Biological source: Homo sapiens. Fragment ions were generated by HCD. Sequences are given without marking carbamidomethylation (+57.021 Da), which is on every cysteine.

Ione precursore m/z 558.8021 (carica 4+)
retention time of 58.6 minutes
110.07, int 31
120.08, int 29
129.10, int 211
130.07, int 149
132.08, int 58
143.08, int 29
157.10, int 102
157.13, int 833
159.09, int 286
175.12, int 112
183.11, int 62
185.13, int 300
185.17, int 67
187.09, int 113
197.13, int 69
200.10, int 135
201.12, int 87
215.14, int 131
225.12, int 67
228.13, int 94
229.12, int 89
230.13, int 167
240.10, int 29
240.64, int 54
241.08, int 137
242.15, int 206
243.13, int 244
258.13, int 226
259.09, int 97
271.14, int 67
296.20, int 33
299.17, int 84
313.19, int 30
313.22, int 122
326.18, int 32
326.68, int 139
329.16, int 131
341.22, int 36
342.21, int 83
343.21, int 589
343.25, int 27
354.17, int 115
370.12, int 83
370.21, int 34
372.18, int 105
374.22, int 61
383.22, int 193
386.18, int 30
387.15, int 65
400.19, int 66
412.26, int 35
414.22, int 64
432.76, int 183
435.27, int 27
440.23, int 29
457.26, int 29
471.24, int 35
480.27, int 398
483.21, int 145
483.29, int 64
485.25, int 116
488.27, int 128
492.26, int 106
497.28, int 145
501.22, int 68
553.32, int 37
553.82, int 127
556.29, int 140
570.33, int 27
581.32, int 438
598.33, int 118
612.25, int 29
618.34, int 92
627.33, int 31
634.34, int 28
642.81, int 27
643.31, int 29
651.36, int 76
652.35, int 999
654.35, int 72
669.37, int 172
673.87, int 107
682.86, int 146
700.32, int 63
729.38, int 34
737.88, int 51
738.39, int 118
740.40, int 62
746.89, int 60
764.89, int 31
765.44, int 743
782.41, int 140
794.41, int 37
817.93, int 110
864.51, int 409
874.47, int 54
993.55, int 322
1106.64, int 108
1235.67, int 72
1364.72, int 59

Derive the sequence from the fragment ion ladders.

Precursor record: m/z 558.8021 | charge 4+ | neutral mass 2231.179 Da.

y ladder, read from the C-terminal end, beginning with water plus a proton (19.018):
y1 175.12: +156.10 = R
y3 343.21: +168.09 = a gap, perhaps A + P
y4 480.27: +137.06 = H
y5 581.32: +101.05 = T
y6 652.35: +71.03 = A
y7 765.44: +113.09 = L/I
y8 864.51: +99.07 = V
y9 993.55: +129.04 = E
y10 1106.64: +113.09 = L/I
y11 1235.67: +129.03 = E
y12 1364.72: +129.05 = E
From the last y ion up to MH+: 867.47 = an unresolved gap

b ions: N-terminus first, starting mass one proton (1.007):
b2 185.13: +184.12 = a gap, perhaps A + L/I
b3 242.15: +57.02 = G
b4 341.22: +99.07 = V
b5 412.26: +71.04 = A
b6 598.33: +186.07 = W
b7 669.37: +71.04 = A

Given the precursor mass, the b ion at 669.37 and the y ion at 1364.72 break bonds that are 199.10 apart: a gap, perhaps A + Q

Together the steps give <gap 184.12>GVAWA<gap 199.10>EELEVLATH<gap 168.09>R, with each open stretch written as its mass. L is written for L/I.

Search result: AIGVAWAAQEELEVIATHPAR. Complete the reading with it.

AI accounts for the 184.12 gap (calc. 184.121).
AQ accounts for the 199.10 gap (calc. 199.096).
PA accounts for the 168.09 gap (calc. 168.090).
Calculated mass 2231.170 Da; observed 2231.179 Da.

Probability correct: 0.99
Peaks accounted for: 110.07: immonium H | 129.10: internal GV-CO | 143.08: internal AA | 157.10: internal GV | 157.13: a2 | 159.09: immonium W | 175.12: y1 | 185.13: b2 | 200.10: internal AQ | 201.12: internal EV-CO | 215.14: internal EL-CO | 225.12: internal EL-H2O | 228.13: internal GVA | 229.12: internal EV | 240.64: y4²⁺ | 241.08: internal EE-H2O | 242.15: b3 | 243.13: internal EL | 259.09: internal EE | 271.14: internal AAQ | 313.22: a4 | 326.18: y3-NH3 | 326.68: y6²⁺ | 329.16: internal AWA | 341.22: b4 | 343.21: y3 | 354.17: internal EEL-H2O | 372.18: internal EEL | 374.22: y7-H2O²⁺ | 383.22: y7²⁺ | 387.15: internal QEE | 412.26: b5 | 414.22: internal GVAW | 432.76: y8²⁺ | 471.24: internal ELEV | 480.27: y4 | 488.27: y9-H2O²⁺ | 497.28: y9²⁺ | 501.22: internal EELE | 553.82: y10²⁺ | 581.32: y5 | 598.33: b6 | 618.34: y11²⁺ | 634.34: y6-H2O | 651.36: b7-H2O | 652.35: y6 | 669.37: b7 | 682.86: y12²⁺ | 737.88: y13-H2O²⁺ | 738.39: y13-NH3²⁺ | 746.89: y13²⁺ | 765.44: y7 | 782.41: y14²⁺ | 817.93: y15²⁺ | 864.51: y8 | 993.55: y9 | 1106.64: y10 | 1235.67: y11 | 1364.72: y12